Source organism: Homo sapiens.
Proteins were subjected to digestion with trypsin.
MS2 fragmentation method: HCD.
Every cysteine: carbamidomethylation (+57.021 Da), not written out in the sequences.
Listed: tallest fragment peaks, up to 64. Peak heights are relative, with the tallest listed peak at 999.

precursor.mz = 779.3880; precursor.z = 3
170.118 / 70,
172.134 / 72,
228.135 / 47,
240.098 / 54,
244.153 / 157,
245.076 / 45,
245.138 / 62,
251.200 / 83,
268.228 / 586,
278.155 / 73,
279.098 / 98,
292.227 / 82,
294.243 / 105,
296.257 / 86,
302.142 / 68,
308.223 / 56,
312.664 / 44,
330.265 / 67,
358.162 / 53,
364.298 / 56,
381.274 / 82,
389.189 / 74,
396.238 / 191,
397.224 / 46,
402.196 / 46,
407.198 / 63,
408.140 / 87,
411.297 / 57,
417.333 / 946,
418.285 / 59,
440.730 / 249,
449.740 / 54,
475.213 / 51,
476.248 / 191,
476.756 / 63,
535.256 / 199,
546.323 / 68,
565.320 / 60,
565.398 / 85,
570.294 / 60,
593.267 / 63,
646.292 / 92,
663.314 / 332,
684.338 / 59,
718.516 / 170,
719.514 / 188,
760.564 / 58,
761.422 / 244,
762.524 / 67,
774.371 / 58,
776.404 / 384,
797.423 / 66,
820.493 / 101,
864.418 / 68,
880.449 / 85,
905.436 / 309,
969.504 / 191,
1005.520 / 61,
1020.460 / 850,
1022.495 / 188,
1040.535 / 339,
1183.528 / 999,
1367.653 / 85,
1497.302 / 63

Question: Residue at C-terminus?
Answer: It is lysine (K).

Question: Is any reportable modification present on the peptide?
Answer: The answer is no.

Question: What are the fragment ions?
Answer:
internal NI: 228.135
internal DE: 245.076
y2: 278.155
internal YD: 279.098
internal DEI: 358.162
y3-H2O: 389.189
y3: 407.198
internal YDE: 408.140
y4: 535.256
b6: 570.294
y5-NH3: 646.292
y5: 663.314
b7: 684.338
y6: 776.404
b8: 797.423
b9-H2O: 880.449
y7: 905.436
b10: 969.504
y8: 1020.460
b11: 1040.535
y9: 1183.528
y11: 1367.653

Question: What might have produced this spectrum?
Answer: VDGANINITAAIYDEIQQEMK - 99%